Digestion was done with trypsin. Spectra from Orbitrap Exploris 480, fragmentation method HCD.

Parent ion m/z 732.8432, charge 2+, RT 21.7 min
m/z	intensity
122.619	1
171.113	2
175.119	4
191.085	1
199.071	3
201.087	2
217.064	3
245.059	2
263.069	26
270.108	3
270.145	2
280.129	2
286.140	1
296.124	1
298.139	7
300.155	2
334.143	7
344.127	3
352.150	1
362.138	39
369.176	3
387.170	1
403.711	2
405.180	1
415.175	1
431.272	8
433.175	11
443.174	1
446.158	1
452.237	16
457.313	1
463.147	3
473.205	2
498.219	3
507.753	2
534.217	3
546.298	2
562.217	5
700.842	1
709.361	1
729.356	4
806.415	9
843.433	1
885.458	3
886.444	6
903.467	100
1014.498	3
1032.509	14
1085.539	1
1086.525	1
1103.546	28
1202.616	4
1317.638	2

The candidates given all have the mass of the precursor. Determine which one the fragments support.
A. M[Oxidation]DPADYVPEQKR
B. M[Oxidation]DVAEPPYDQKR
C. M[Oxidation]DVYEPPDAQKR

M[Oxidation]DVAEPPYDQKR, listed as B.

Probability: 99%
Annotation: 903.467 (y(7)), 362.138 (b(3)), 1103.546 (y(9)), 263.069 (b(2)), 452.237 (y(7)²⁺), 1032.509 (y(8)), 433.175 (b(4)), 806.415 (y(6)), 431.272 (y(3)), 334.143 (a(3)), 298.139 (b(3)-CH4SO), 886.444 (y(7)-NH3), 562.217 (b(5)), 1202.616 (y(10)), 729.356 (int(PPYDQK)), 175.119 (y(1)), 369.176 (b(4)-CH4SO), 1014.498 (y(8)-H2O), 885.458 (y(7)-H2O), 344.127 (b(3)-H2O), 498.219 (b(5)-CH4SO), 199.071 (b(2)-CH4SO), 546.298 (y(4)), 403.711 (y(6)²⁺), 507.753 (y(8)-H2O²⁺), 201.087 (int(AE)), 1317.638 (y(11)), 171.113 (int(VA)), 245.059 (b(2)-H2O), 473.205 (int(PPYD)), 300.155 (int(VAE)), 709.361 (y(5)), 700.842 (parent-CH4SO²⁺), 286.140 (int(DVA)), 1085.539 (y(9)-H2O), 1086.525 (y(9)-NH3), 405.180 (a(4))